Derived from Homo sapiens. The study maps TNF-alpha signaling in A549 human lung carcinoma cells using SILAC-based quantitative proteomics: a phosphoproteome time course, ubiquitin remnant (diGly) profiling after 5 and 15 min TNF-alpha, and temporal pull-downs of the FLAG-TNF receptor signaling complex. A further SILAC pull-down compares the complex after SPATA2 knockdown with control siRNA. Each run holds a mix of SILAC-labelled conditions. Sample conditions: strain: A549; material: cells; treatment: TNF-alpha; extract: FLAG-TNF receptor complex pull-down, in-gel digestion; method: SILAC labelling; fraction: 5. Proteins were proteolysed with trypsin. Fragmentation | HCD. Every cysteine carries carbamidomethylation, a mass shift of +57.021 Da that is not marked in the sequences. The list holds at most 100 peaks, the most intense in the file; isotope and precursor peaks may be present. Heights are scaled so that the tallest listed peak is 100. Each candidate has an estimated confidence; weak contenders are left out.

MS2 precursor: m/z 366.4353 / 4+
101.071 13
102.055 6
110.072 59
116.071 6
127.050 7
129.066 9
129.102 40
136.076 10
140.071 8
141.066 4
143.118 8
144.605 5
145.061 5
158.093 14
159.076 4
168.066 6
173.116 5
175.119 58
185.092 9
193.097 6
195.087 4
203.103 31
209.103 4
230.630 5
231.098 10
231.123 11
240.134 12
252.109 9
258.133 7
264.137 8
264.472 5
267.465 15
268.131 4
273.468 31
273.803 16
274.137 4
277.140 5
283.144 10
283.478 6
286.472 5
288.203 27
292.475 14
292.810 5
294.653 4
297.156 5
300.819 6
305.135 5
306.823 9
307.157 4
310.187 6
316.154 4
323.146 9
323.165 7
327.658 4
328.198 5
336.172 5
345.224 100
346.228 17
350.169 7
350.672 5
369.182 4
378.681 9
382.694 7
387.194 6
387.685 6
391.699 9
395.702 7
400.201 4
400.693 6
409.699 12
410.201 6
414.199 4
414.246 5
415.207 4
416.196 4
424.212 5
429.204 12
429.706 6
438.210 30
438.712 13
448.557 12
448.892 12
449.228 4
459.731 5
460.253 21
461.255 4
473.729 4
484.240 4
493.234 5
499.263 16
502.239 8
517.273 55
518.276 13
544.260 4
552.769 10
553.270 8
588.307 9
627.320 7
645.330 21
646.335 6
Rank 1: TEKHNAHGAGN[Deamidated]GLR (99%)
Molecular formula: C59H95N23O21 | Calculated monoisotopic mass: 1461.7073 Da | Precursor error: +3.3 ppm | From protein: Protein phosphatase 1B (PPM1B, O75688) | Position in protein: 10-23 | Organism: Homo sapiens | Precursor neutral mass: 1461.712 Da
Labelled peaks:
* 345.22 = y3
* 110.07 = imm H
* 175.12 = y1
* 517.27 = y5
* 273.47 = b7^3+
* 203.10 = a2
* 438.21 = b8^2+
* 288.20 = y2
* 645.33 = y7
* 460.25 = y4
* 346.23 = y3 13C
* 273.80 = b7^3+ 13C
* 158.09 = y1-NH3
* 292.48 = b8^3+
* 518.28 = y5 13C
* 438.71 = b8^2+ 13C
* 101.07 = int. GA-CO
* 429.20 = b8-H2O^2+
* 409.70 = b7^2+
* 552.77 = y11^2+
* 231.10 = b2
* 391.70 = y8^2+
* 588.31 = y6
* 323.15 = int. HNA
* 129.07 = int. GA
* 252.11 = int. HN
* 553.27 = y11^2+ 13C
* 502.24 = b10^2+
* 646.34 = y7 13C
* 429.71 = b8-H2O^2+ 13C
* 410.20 = b7^2+ 13C
* 102.06 = imm E
* 400.69 = b7-H2O^2+
* 173.12 = y3^2+
* 493.23 = b10-H2O^2+
* 292.81 = b8^3+ 13C
* 230.63 = y4^2+
* 328.20 = y3-NH3
* 144.61 = y2^2+
* 544.26 = y11-NH3^2+
* 316.15 = b9^3+
* 195.09 = int. HG
* 461.26 = y4 13C
* 209.10 = int. AH
* 274.14 = b7^3+ 13C2
* 473.73 = b9^2+
* 484.24 = y10^2+